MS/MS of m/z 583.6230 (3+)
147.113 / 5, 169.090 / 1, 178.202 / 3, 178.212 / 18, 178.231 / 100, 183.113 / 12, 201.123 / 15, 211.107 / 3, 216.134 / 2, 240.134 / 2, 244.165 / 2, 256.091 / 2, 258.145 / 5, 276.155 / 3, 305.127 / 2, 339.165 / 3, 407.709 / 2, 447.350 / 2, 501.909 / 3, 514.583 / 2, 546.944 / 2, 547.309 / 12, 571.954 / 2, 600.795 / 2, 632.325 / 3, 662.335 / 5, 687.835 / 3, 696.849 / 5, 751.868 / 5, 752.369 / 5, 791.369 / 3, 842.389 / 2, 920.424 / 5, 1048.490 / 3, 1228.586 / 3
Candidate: EVQESKKEEDTGLEK
How sure: confident
Modified residues: none | Elemental formula: C72H121N19O31 | Calculated monoisotopic mass: 1747.8476 Da | Explained intensity: 32% | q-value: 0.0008 | Order taken from the database: E1-Q3, S5-K7, T11-L13
Explained peaks: 147.113 y1+, 201.123 a2+, 211.107 b2-H2O+, 258.145 y2-H2O+, 276.155 y2+, 339.165 b3-H2O+, 547.309 y5+, 632.325 y11++, 662.335 y6+, 687.835 y12-H2O++, 696.849 y12++, 751.868 y13-H2O++, 752.369 y13-NH3++, 791.369 y7+, 920.424 y8+

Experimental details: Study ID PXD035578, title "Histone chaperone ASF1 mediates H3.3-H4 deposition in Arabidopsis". Sample organism: Arabidopsis thaliana. Conditions of this sample: strain: Col-0; method: IP-MS, 140 min gradient, Orbitrap. The protease here was trypsin. Fragmentation: HCD.